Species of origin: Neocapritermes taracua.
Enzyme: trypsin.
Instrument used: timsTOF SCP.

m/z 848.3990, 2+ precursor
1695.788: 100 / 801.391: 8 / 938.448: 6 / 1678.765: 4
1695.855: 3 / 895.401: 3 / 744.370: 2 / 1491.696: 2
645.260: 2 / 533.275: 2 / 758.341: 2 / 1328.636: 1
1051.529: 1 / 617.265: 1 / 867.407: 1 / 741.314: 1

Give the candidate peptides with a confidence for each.
1. GFYNYLHGPNPFNR, 0.99

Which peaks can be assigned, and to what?
* 533.275 = y4
* 744.370 = y6 +PN
* 801.391 = y7 +G
* 938.448 = y8 +H
* 1051.529 = y9 +L
* 1328.636 = y11 +NY
* 1491.696 = y12 +Y
* 645.260 = b5
* 758.341 = b6 +L
* 895.401 = b7 +H
* 741.314 = b6-NH3
* 617.265 = a5
* 867.407 = a7
* 1695.788 = precursor

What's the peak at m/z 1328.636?
The ion y11 accounts for m/z 1328.636: the last 11 residues (NYLHGPNPFNR), charge 1+.

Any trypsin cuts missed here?
No.